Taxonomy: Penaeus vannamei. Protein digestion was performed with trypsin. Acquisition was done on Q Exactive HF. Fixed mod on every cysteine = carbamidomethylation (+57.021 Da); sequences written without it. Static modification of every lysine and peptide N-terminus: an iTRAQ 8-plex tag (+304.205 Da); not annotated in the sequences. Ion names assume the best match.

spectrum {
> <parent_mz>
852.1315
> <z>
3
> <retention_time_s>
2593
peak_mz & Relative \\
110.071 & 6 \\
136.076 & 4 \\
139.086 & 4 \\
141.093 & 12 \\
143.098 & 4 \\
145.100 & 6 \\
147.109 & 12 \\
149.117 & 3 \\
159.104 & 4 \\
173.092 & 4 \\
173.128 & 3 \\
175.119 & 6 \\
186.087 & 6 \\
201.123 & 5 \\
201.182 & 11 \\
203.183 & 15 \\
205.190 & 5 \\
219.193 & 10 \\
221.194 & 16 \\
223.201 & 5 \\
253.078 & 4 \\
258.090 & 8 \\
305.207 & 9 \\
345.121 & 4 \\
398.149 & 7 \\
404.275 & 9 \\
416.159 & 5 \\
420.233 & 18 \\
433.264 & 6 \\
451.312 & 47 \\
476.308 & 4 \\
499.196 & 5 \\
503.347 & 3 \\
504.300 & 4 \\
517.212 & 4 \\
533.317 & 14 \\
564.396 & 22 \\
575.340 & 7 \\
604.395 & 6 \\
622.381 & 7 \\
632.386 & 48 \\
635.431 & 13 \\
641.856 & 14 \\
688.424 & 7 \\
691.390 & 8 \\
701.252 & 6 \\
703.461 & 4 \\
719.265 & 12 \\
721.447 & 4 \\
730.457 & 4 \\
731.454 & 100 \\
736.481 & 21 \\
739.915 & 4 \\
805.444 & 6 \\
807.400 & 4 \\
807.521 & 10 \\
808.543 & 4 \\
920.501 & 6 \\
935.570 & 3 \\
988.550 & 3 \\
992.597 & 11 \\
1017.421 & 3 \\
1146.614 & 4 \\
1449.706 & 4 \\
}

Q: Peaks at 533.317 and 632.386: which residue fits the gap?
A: The peaks are 99.069 apart, matching valine (V) with residue mass 99.068.

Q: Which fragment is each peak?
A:
451.312,y1
564.396,y2
635.431,y3
736.481,y4
807.521,y5
935.570,y6
992.597,y7
420.233,b1
533.317,b2
632.386,b3
731.454,b4
988.550,b6
1146.614,b8
1449.706,b11
604.395,a3
703.461,a4
173.092,int. AT
186.087,int. GQ
258.090,int. PC
345.121,int. PCS
416.159,int. PCSA

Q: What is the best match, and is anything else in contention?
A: DLVVPCSATSDLGQATAIK
Confidence: 0.99
Next best: none

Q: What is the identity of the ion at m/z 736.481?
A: Ion: y4. m/z: 736.481. Corresponds to the last 4 residues (TAIK), charge 1+.

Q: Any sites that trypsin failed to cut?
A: There are none.

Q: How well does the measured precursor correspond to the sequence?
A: Calc. m/z 852.1384, error -8.1 ppm.